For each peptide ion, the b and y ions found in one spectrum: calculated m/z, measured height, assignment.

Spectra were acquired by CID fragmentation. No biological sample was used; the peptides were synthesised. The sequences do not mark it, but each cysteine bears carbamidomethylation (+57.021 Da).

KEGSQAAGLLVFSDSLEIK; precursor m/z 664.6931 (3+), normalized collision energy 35
866.94 100 = b17++; 923.48 99 = b18++; 938.48 93 = y8; 802.42 79 = b16++; 527.80 69 = b11++; 644.85 67 = b13++; 601.29 55 = b6; 791.41 55 = y7; 704.38 47 = y6; 478.26 37 = b10++
745.88 34 = b15++; 389.24 33 = y3; 867.97 27 = y17++; 1037.55 26 = y9; 519.28 25 = y9++; 955.52 25 = b10; 702.36 23 = b14++; 469.75 19 = y8++; 589.36 17 = y5; 842.44 17 = b9
502.32 15 = y4; 260.20 13 = y2; 932.49 13 = y18++; 632.36 11 = y11++; 575.82 8 = y10++; 1054.59 8 = b11; 421.72 7 = b9++; 729.35 7 = b8; 530.26 6 = b5; 672.33 6 = b7
696.39 6 = y13++; 839.46 6 = y16++; 731.91 4 = y14++; 1150.64 4 = y10; 402.20 3 = b4; 258.14 2 = b2; 352.69 2 = y6++; 795.94 2 = y15++

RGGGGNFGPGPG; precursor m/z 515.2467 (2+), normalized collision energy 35
703.33 100 = b8; 327.17 75 = y4; 857.40 61 = b10; 646.31 46 = b7; 384.19 40 = y5; 173.09 34 = y2; 477.73 26 = b11++; 499.24 19 = b6; 531.26 15 = y6; 328.17 13 = b4
385.19 8 = b5; 429.20 8 = b10++; 230.11 5 = y3; 400.69 4 = b9++; 816.36 3 = y10; 873.38 3 = y11; 214.13 2 = b2; 352.17 2 = b8++; 702.32 2 = y8; 800.38 2 = b9
645.30 1 = y7; 759.34 1 = y9

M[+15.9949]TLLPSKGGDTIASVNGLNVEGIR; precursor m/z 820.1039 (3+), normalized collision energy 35
1057.54 100 = b21++; 971.53 78 = y9; 1142.60 75 = b23++; 801.41 68 = b16++; 993.02 47 = b20++; 857.48 43 = y8; 687.38 40 = y6; 475.26 30 = b4; 474.27 27 = y4; 345.22 25 = y3
943.49 22 = b19++; 886.47 21 = b18++; 1049.07 20 = y21++; 694.86 19 = b14++; 1157.63 19 = y11; 573.34 17 = y5; 651.34 17 = b13++; 800.46 16 = y7; 744.39 14 = b15++; 615.82 12 = b12++
944.00 12 = y19++; 1117.56 12 = b11; 1230.64 11 = b12; 362.17 10 = b3; 1070.60 10 = y10; 559.28 9 = b11++; 787.44 9 = b7; 1228.66 9 = y12; 1016.51 7 = b10; 1301.68 7 = b13
508.76 6 = b10++; 579.32 6 = y11++; 614.84 6 = y12++; 721.90 6 = y14++; 1086.05 6 = b22++; 671.38 5 = y13++; 779.42 5 = y15++; 829.92 5 = b17++; 900.48 5 = y18++; 1105.61 5 = y22++
249.09 4 = b2; 486.27 4 = y9++; 572.31 4 = b5; 836.44 4 = y17++; 1156.13 4 = y23++; 288.20 2 = y2; 535.80 2 = y10++; 659.34 2 = b6; 901.48 2 = b9; 1487.78 2 = b15
344.19 1 = y6++; 429.25 1 = y8++; 844.46 1 = b8; 1341.75 1 = y13

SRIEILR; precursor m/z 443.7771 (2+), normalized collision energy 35
712.44 100 = b6; 643.41 96 = y5; 401.29 59 = y3; 175.12 51 = y1; 486.27 51 = b4; 599.35 51 = b5; 530.33 34 = y4; 244.14 15 = b2; 288.20 10 = y2; 400.26 8 = y6++
357.22 7 = b3; 356.72 3 = b6++; 243.64 2 = b4++; 322.21 2 = y5++

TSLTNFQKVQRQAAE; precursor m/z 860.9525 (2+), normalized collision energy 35
787.43 100 = b14++; 801.42 77 = y7; 702.35 71 = y6; 751.91 58 = b13++; 929.52 54 = y8; 574.29 51 = y5; 716.39 42 = b12++; 1057.57 41 = y9; 1019.55 34 = b9; 1204.64 32 = y10
710.37 24 = y12++; 1318.69 20 = y11; 1147.61 19 = b10; 652.36 14 = b11++; 659.85 13 = y11++; 664.33 13 = b6; 810.43 12 = y14++; 1303.71 12 = b11; 517.26 7 = b5; 766.91 7 = y13++
792.39 7 = b7; 920.48 7 = b8; 602.83 6 = y10++; 529.29 5 = y9++; 418.19 4 = y4; 401.21 3 = y7++; 403.22 3 = b4; 510.28 3 = b9++; 1431.77 3 = b12; 290.13 2 = y3
465.26 2 = y8++; 1502.81 2 = b13; 302.17 1 = b3

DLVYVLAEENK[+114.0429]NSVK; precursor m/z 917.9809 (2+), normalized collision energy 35
1132.56 100 = y9; 1245.64 83 = y10; 1061.52 74 = y8; 803.44 45 = y6; 932.48 42 = y7; 590.32 30 = b5; 491.25 29 = b4; 754.39 28 = y12++; 1344.71 27 = y11; 703.40 22 = b6
328.19 19 = b3; 774.44 19 = b7; 447.26 15 = y4; 689.39 15 = y5; 1032.52 11 = b9; 1507.78 11 = y12; 903.48 10 = b8; 623.33 7 = y10++; 1388.71 7 = b11; 672.86 6 = y11++
1688.85 6 = b14; 333.21 5 = y3; 1502.75 5 = b12; 1146.57 3 = b10; 1589.78 3 = b13; 566.78 2 = y9++; 795.39 2 = b13++; 860.47 1 = y14++

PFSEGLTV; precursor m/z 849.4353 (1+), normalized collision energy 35
631.31 100 = b6; 732.36 57 = b7; 461.20 31 = b4; 518.28 16 = y5; 605.31 12 = y6; 332.22 11 = y3; 752.38 3 = y7; 245.13 2 = b2